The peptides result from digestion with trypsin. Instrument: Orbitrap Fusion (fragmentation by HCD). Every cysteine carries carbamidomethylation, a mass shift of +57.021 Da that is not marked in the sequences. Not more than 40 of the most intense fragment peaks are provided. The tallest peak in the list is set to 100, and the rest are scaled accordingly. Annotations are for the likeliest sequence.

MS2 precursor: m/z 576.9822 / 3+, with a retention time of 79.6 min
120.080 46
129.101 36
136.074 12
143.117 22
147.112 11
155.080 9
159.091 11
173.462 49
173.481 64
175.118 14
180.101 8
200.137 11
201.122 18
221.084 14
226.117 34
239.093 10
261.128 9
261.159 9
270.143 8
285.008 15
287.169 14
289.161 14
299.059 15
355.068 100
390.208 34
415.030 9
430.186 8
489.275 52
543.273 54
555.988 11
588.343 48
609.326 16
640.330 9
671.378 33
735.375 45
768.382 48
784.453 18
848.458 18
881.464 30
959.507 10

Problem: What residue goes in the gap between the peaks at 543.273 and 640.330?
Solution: Gap 97.057: proline (P), residue mass 97.053.

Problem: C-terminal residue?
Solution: R = arginine.

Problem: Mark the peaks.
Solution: 175.118 [y1]; 201.122 [VT internal]; 226.117 [b2-H2O]; 289.161 [y3]; 390.208 [y4]; 430.186 [b4]; 489.275 [y5]; 543.273 [b5]; 588.343 [y6]; 640.330 [b6]; 671.378 [y7-CH4SO]; 735.375 [y7]; 768.382 [b7]; 848.458 [y8]; 881.464 [b8]

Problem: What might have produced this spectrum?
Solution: {"KDEGIPQILM[Oxidation]VVTGGR": "high, 99%"}

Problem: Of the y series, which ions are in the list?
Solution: y1, y3, y4, y5, y6, y7 and y8.

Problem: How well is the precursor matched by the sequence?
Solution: +0.4 ppm, based on a calculated m/z of 576.9819.

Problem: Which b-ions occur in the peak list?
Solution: b4, b5, b6, b7 and b8.

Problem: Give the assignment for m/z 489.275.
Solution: Identity of m/z 489.275: y5 - the last 5 residues (VTGGR), charge 1+.